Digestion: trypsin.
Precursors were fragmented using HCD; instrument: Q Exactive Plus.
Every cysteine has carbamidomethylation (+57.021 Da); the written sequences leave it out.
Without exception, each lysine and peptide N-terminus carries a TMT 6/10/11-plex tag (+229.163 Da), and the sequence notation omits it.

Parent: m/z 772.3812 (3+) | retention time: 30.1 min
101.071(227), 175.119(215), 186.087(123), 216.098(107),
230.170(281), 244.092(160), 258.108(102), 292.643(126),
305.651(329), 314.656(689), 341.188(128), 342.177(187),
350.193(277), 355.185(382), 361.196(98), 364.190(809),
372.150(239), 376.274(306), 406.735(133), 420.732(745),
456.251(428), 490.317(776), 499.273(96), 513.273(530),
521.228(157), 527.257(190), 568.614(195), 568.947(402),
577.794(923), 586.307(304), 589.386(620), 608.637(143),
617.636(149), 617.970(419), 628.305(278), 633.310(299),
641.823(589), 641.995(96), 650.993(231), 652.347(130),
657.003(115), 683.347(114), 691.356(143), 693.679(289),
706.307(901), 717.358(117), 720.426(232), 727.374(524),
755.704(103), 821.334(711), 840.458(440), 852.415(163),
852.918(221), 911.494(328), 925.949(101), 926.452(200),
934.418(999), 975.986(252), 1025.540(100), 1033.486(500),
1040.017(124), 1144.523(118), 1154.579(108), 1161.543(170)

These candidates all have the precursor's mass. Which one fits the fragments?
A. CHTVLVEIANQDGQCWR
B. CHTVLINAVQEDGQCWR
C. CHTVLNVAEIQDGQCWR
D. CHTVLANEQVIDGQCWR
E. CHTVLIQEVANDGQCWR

Option: D; peptide: CHTVLANEQVIDGQCWR. Count the b and y ions that match: 12 for A, 12 for B, 12 for C, 23 for D and 12 for E.

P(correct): 0.99
Fragment annotation:
175.119 y(1)
361.196 y(2)
521.228 y(3)
706.307 y(5)
821.334 y(6)
934.418 y(7)
1033.486 y(8)
1161.543 y(9)
527.257 b(2)
628.305 b(3)
314.656 b(3)^2
727.374 b(4)
364.190 b(4)^2
840.458 b(5)
420.732 b(5)^2
911.494 b(6)
456.251 b(6)^2
1025.540 b(7)
513.273 b(7)^2
1154.579 b(8)
577.794 b(8)^2
641.823 b(9)^2
691.356 b(10)^2
1144.523 y(9)-NH3
305.651 b(3)-H2O^2
355.185 b(4)-H2O^2
633.310 b(9)-NH3^2
186.087 int(AN)
216.098 int(NE-CO)
244.092 int(NE)
258.108 int(EQ)
372.150 int(NEQ)
101.071 imm. Q
230.170 intact tag